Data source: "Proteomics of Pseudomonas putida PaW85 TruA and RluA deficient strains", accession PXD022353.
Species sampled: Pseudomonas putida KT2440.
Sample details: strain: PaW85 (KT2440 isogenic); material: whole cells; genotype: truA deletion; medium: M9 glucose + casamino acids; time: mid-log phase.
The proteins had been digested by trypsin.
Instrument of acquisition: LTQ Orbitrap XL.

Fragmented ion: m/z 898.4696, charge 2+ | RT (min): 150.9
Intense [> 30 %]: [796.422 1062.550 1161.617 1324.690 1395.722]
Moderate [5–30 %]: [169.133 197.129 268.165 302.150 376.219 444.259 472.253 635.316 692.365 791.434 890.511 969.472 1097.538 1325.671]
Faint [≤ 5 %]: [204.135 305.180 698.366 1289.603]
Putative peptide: GFPVAYVGDVVGTGSSRK
Assignment confidence: confident
Close rivals: none in contention
Mass error: -1.0 ppm | Matched intensity: 75% | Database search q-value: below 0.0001 | Protein's organism: Pseudomonas putida | Measured neutral mass: 1794.925 Da | Stretches of unproven order: G1-F2, G8-D9, G12-K18
Peak identities: 169.13 (int(PV-CO)), 197.13 (int(PV)), 268.17 (int(PVA)), 302.15 (b3+), 444.26 (a5+), 472.25 (b5+), 635.32 (b6+), 692.37 (y7+), 698.37 (y14++), 791.43 (y8+), 796.42 (y16++), 890.51 (y9+), 1062.55 (y11+), 1324.69 (y13+), 1395.72 (y14+)